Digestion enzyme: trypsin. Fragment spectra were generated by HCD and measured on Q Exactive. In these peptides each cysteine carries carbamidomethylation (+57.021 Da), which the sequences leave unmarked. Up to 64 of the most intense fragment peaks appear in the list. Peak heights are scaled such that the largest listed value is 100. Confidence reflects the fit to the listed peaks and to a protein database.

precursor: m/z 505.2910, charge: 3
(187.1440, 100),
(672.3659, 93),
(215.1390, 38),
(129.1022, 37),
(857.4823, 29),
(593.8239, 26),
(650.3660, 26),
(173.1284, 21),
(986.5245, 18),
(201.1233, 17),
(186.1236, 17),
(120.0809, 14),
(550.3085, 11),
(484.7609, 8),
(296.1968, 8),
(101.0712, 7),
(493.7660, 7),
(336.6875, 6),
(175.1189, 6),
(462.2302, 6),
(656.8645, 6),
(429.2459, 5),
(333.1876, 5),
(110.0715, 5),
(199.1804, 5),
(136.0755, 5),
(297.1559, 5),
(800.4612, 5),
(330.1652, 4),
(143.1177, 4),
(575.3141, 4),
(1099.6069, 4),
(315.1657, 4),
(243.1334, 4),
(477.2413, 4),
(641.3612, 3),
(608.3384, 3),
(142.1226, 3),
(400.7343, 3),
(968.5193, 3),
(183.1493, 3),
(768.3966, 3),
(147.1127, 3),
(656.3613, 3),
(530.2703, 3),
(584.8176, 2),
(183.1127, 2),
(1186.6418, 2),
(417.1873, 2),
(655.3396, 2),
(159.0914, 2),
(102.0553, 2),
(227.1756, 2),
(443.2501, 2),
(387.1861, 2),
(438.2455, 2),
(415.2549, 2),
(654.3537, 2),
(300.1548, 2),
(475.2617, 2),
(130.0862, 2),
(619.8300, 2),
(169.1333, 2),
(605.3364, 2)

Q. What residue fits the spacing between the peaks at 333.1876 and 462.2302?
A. The gap comes to 129.0426. The residue that fits is glutamate (E), residue mass 129.0426.

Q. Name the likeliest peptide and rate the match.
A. TLLSLEGKPLEASR 99%

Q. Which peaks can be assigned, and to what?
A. y1 = 175.1189, y3 = 333.1876, y4 = 462.2302, y5 = 575.3141, y6 = 672.3659, y6^2 = 336.6875, y7 = 800.4612, y7^2 = 400.7343, y8 = 857.4823, y8^2 = 429.2459, y9 = 986.5245, y9^2 = 493.7660, y10 = 1099.6069, y10^2 = 550.3085, y11 = 1186.6418, y11^2 = 593.8239, y12^2 = 650.3660, b2 = 215.1390, b4 = 415.2549, y6-18 = 654.3537, y6-17 = 655.3396, y9-18 = 968.5193, y9-18^2 = 484.7609, y11-18^2 = 584.8176, y12-18^2 = 641.3612, a2 = 187.1440, int LS-28 = 173.1284, int LS-18 = 183.1127, int GK = 186.1236, int LL-28 = 199.1804, int LS = 201.1233, int LL = 227.1756, int LE = 243.1334, int EGK-18 = 297.1559, int LEG = 300.1548, int EGK = 315.1657, int SLE = 330.1652, int SLEG = 387.1861, int LSLE = 443.2501, imm. E = 102.0553

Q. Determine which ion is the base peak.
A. The ion a2 gives the peak at m/z 187.1440; it corresponds to the first 2 residues (TL), charge 1+, minus CO.